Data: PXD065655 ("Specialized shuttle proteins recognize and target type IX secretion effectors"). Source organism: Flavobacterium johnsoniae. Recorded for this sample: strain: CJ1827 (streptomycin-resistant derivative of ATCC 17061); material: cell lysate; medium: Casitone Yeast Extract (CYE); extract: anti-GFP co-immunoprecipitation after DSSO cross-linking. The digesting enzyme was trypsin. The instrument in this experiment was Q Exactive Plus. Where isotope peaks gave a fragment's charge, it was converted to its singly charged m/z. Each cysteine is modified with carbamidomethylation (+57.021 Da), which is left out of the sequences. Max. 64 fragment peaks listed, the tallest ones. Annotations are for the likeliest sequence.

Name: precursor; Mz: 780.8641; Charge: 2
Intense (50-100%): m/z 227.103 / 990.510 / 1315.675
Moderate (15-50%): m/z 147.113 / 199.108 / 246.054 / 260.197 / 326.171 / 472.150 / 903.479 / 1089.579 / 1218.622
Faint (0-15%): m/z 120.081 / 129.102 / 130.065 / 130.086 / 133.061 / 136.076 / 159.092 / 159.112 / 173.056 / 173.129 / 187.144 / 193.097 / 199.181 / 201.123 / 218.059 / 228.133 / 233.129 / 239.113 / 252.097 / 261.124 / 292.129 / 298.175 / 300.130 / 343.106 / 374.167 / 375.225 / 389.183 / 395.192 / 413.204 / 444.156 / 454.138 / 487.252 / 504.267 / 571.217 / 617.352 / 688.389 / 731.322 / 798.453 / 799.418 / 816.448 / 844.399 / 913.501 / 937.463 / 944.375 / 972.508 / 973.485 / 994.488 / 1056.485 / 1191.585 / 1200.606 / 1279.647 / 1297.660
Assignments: 147.113 y1, 260.197 y2, 375.225 y3, 504.267 y4, 617.352 y5, 688.389 y6, 816.448 y7, 903.479 y8, 990.510 y9, 1089.579 y10, 1218.622 y11, 1315.675 y12, 246.054 b2, 343.106 b3, 472.150 b4, 571.217 b5, 944.375 b9, 129.102 y1-H2O, 130.086 y1-NH3, 799.418 y7-NH3, 972.508 y9-H2O, 973.485 y9-NH3, 1200.606 y11-H2O, 1297.660 y12-H2O, 454.138 b4-H2O, 218.059 a2, 444.156 a4, 199.108 int(PE-CO), 227.103 int(PE), 326.171 int(PEV), 374.167 int(SSQA), 413.204 int(PEVS)
Peptide matches:
1) [+27.9949]-GCPEVSSQALEDLK: highly likely
Mods: formylation on the N-terminus | Formula: C64H105N17O26S | Matched intensity: 77% | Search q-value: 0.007 | Source protein: Thrombospondin type 3 repeat-containing protein (SAMN05444388_109118, A0A1M5S404) | Position in protein: 354-367 | Order taken from the database: G1-C2